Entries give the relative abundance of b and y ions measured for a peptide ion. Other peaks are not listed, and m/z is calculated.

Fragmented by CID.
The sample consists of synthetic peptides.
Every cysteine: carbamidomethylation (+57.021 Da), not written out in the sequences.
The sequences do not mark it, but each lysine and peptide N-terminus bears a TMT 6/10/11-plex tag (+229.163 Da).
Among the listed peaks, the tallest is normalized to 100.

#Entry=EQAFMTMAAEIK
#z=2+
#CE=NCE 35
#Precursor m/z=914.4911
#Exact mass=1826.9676
|Product m/z|Abund|Ion|
|---:|---:|---:|
|359.21|36|b(1)|
|376.28|72|y(1)|
|446.26|2|y(6)^2+|
|487.27|62|b(2)|
|489.36|86|y(2)|
|496.79|2|y(7)^2+|
|558.31|61|b(3)|
|618.40|41|y(3)|
|635.84|5|y(9)^2+|
|671.36|8|y(10)^2+|
|689.44|61|y(4)|
|705.38|99|b(4)|
|735.39|6|y(11)^2+|
|760.48|79|y(5)|
|836.42|100|b(5)|
|891.52|56|y(6)|
|937.47|49|b(6)|
|992.56|76|y(7)|
|1068.51|47|b(7)|
|1123.61|70|y(8)|
|1139.54|57|b(8)|
|1210.58|37|b(9)|
|1270.67|51|y(9)|
|1339.62|55|b(10)|
|1341.71|47|y(10)|
|1452.71|41|b(11)|
|1469.77|23|y(11)|

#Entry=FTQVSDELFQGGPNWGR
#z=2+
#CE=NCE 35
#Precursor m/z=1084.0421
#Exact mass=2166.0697
|Product m/z|Abund|Ion|
|---:|---:|---:|
|377.24|16|b(1)|
|418.22|3|y(3)|
|478.29|12|b(2)|
|606.34|38|b(3)|
|629.32|9|y(5)|
|686.34|11|y(6)|
|705.41|31|b(4)|
|743.36|33|y(7)|
|792.45|13|b(5)|
|871.42|21|y(8)|
|907.47|100|b(6)|
|1018.49|33|y(9)|
|1036.51|41|b(7)|
|1131.57|30|y(10)|
|1149.60|31|b(8)|
|1260.61|89|y(11)|
|1296.67|23|b(9)|
|1375.64|16|y(12)|
|1424.73|24|b(10)|
|1462.67|54|y(13)|
|1481.75|8|b(11)|
|1538.77|10|b(12)|
|1561.74|22|y(14)|
|1689.80|7|y(15)|
|1749.86|3|b(14)|
|1790.85|19|y(16)|
|1935.94|1|b(15)|
|1992.97|4|b(16)|

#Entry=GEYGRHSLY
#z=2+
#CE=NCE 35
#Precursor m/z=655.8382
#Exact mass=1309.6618
|Product m/z|Abund|Ion|
|---:|---:|---:|
|287.19|7|b(1)|
|295.17|1|y(2)|
|338.18|5|y(5)^2+|
|366.69|3|y(6)^2+|
|382.20|2|y(3)|
|396.71|24|b(5)^2+|
|416.23|40|b(2)|
|448.22|4|y(7)^2+|
|465.24|16|b(6)^2+|
|508.76|54|b(7)^2+|
|512.75|2|y(8)^2+|
|519.26|26|y(4)|
|565.30|100|b(8)^2+|
|579.30|14|b(3)|
|636.32|11|b(4)|
|675.36|3|y(5)|
|732.38|20|y(6)|
|792.42|40|b(5)|
|895.44|47|y(7)|
|929.48|2|b(6)|
|1016.51|2|b(7)|
|1024.48|6|y(8)|

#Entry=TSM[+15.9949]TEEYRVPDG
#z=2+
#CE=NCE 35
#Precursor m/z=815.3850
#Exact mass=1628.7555
|Product m/z|Abund|Ion|
|---:|---:|---:|
|288.12|3|y(3)|
|331.22|2|b(1)|
|387.19|2|y(4)|
|418.25|2|b(2)|
|543.29|2|y(5)|
|565.29|2|b(3)|
|622.29|15|b(8)^2+|
|650.28|1|y(11)^2+|
|666.33|2|b(4)|
|671.83|13|b(9)^2+|
|706.35|32|y(6)|
|720.36|4|b(10)^2+|
|777.87|100|b(11)^2+|
|795.38|42|b(5)|
|835.39|6|y(7)|
|924.42|21|b(6)|
|964.44|2|y(8)|
|1065.48|3|y(9)|
|1087.48|2|b(7)|
|1243.58|2|b(8)|
|1299.55|2|y(11)|

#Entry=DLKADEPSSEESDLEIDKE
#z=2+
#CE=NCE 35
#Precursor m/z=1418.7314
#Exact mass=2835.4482
|Product m/z|Abund|Ion|
|---:|---:|---:|
|505.32|36|y(2)|
|620.35|9|y(3)|
|733.43|14|y(4)|
|815.54|14|b(3)|
|862.47|6|y(5)|
|886.58|9|b(4)|
|931.46|5|b(13)^2+|
|975.56|41|y(6)|
|1001.60|100|b(5)|
|1052.52|4|b(15)^2+|
|1090.58|4|y(7)|
|1109.06|2|b(16)^2+|
|1130.65|31|b(6)|
|1166.58|7|b(17)^2+|
|1177.61|14|y(8)|
|1190.09|5|y(17)^2+|
|1246.64|54|y(18)^2+|
|1306.66|8|y(9)|
|1314.73|2|b(8)|
|1345.20|16|b(18)^2+|
|1401.76|1|b(9)|
|1435.70|1|y(10)|
|1522.73|5|y(11)|
|1530.81|7|b(10)|
|1609.76|5|y(12)|
|1659.85|9|b(11)|
|1706.82|36|y(13)|
|1746.88|2|b(12)|
|1835.86|26|y(14)|
|1861.91|24|b(13)|
|1950.89|6|y(15)|
|1974.99|3|b(14)|